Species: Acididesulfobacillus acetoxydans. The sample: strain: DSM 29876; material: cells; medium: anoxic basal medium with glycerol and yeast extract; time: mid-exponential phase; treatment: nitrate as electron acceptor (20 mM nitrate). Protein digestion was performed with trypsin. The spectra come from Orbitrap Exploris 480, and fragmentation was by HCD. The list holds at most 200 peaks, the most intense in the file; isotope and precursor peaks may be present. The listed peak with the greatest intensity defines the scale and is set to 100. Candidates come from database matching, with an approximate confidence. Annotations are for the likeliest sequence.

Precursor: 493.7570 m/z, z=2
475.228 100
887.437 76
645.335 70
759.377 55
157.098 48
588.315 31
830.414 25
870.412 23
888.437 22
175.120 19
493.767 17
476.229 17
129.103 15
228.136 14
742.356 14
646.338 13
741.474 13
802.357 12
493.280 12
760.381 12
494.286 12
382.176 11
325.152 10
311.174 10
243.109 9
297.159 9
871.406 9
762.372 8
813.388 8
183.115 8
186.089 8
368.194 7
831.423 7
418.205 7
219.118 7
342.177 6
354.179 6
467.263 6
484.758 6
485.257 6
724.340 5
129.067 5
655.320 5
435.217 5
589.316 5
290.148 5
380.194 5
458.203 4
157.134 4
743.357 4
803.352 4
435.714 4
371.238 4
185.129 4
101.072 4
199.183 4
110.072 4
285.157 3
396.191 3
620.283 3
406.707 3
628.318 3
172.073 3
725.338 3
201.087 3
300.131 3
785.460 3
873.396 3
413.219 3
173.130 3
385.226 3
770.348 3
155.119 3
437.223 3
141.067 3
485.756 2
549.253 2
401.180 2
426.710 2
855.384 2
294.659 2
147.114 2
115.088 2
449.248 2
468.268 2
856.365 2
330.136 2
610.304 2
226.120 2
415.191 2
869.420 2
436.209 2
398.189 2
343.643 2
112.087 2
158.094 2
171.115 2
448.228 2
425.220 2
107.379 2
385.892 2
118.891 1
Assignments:
mz,ion
175.120,y1 +R
290.148,y2 +D
418.205,y3 +Q
475.228,y4 +G
588.315,y5 +L
294.659,y5 2+
645.335,y6 +G
759.377,y7 +N
380.194,y7 2+
830.414,y8 +A
887.437,y9 +G
157.098,b2 +VG
228.136,b3 +A
342.177,b4 +N
158.094,y1-NH3
401.180,y3-NH3
458.203,y4-NH3
742.356,y7-NH3
813.388,y8-NH3
406.707,y8-H2O 2+
869.420,y9-H2O
870.412,y9-NH3
435.217,y9-H2O 2+
325.152,b4-NH3
382.176,b5-NH3
129.103,a2
129.067,int(GA)
171.115,int(GL)
172.073,int(NG)
186.089,int(AN)
243.109,int(GAN)
285.157,int(NGL)
300.131,int(GANG)
101.072,Q immonium
112.087,R-NH3 immonium
476.229,y4 13C
589.316,y5 13C
646.338,y6 13C
743.357,y7-NH3 13C
760.381,y7 13C
831.423,y8 13C
888.437,y9 13C
Proposed peptide: VGANGLGQDR
Confidence: 0.99
PTMs: none
Chemical formula: C39H67N15O15
Calculated monoisotopic mass: 985.4941 Da
Matched intensity: 72%
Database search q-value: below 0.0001
Protein match: C-terminal-processing peptidase S41A (DEACI_0225, A0A8S0W684)
Location: 422-431
Species: Acididesulfobacillus acetoxydans
Measured neutral mass: 985.499 Da
Order taken from the database: none